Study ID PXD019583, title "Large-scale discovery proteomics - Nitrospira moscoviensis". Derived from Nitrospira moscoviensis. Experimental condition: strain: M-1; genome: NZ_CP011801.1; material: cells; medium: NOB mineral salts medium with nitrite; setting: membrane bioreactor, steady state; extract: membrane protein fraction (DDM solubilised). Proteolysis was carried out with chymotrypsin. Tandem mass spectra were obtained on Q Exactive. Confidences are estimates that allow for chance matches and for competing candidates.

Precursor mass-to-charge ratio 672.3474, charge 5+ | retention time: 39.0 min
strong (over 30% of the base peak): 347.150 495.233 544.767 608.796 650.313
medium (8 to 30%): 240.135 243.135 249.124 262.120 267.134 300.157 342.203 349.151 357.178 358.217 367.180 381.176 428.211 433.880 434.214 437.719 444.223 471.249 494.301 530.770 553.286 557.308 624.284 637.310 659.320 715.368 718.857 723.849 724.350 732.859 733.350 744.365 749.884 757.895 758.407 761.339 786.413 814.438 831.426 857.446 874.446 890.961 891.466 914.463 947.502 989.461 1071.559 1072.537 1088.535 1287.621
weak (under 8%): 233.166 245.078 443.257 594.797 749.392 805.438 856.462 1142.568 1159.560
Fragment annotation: 243.135: internal LE, 249.124: y2-H2O, 267.134: y2, 381.176: b6^2+, 437.719: b7^2+, 494.301: y4, 544.767: b9^2+, 608.796: b10^2+, 624.284: b5, 650.313: b11-H2O^2+, 659.320: b11^2+, 723.849: b12-H2O^2+, 724.350: b12-NH3^2+, 732.859: b12^2+, 733.350: a6, 761.339: b6, 831.426: y14-H2O^2+, 890.961: y15^2+, 891.466: y15^2+ iso1, 947.502: y16^2+, 989.461: b8, 1071.559: y18^2+, 1088.535: b9
Interpretation: NRSHEHIDVQTFITDLERELTNSQKVTF
Estimated confidence: 90%
Mods: none; Elemental formula: C145H229N43O49; Mass error: +7.6 ppm; Intensity explained: 45%; Cleavages seen: 11 of 27; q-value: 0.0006; Source protein: Penicillin-binding protein activator LpoB (NITMOv2_3177, A0A0K2GF46); Taxon: Nitrospira moscoviensis; Measured neutral mass: 3356.701 Da